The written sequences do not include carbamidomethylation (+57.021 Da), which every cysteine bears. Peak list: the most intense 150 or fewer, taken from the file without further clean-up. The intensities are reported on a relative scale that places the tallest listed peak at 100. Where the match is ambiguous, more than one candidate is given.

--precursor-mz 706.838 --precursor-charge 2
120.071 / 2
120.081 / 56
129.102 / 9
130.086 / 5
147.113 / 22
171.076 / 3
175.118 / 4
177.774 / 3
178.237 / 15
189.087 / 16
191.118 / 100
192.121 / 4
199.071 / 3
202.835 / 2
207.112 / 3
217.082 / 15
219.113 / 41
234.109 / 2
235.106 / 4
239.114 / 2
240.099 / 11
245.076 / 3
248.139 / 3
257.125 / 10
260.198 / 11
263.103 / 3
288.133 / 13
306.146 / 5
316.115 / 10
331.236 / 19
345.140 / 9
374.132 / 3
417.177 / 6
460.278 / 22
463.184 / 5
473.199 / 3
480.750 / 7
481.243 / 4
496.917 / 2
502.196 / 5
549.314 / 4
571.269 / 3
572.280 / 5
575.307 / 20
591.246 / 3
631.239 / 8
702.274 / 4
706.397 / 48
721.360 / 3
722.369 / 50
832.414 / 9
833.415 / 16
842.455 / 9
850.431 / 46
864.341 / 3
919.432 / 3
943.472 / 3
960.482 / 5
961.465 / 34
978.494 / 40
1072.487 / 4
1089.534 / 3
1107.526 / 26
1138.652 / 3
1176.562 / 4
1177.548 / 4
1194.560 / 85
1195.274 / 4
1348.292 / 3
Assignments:
y1: 147.113
y2: 260.198
y3: 331.236
y4: 460.278
y5: 575.307
y6: 722.369
y7: 850.431
y8: 978.494
y9: 1107.526
y10: 1194.560
b2: 219.113
b3: 306.146
y1-H2O: 129.102
y1-NH3: 130.086
y7-H2O: 832.414
y7-NH3: 833.415
y8-H2O: 960.482
y8-NH3: 961.465
y8-H2O^2: 480.750
y8-NH3^2: 481.243
y9-H2O: 1089.534
y10-H2O: 1176.562
y10-NH3: 1177.548
b3-H2O: 288.133
b4-H2O: 417.177
a2: 191.118
int(SE-CO): 189.087
int(SE-H2O): 199.071
int(FS-CO): 207.112
int(SE): 217.082
int(FS): 235.106
int(DE): 245.076
int(QQ): 257.125
int(FD): 263.103
int(DEA): 316.115
int(SEQ): 345.140
int(FDEA): 463.184
int(SEQQ): 473.199
immonium F: 120.081
a2 13C: 192.121
Candidate sequences:
#1 AFSEQQFDEAIK | confident, 99%
Modifications: none
Elemental formula: C63H93N15O22
Calculated mass: 1411.6620 Da
Share of listed intensity explained: 82%
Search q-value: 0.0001
Organism: Trichoplusia ni
Precursor neutral mass: 1411.661 Da
Order taken from the database: A1-F2

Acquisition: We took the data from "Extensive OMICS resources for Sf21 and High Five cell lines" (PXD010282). Species listed for the study: Spodoptera frugiperda and Trichoplusia ni. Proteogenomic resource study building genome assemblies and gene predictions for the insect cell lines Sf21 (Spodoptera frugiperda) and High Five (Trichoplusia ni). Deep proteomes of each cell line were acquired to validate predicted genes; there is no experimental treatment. Digestion was done with trypsin. Multiply charged fragments may be listed at their singly charged m/z, since the data were charge-deconvoluted.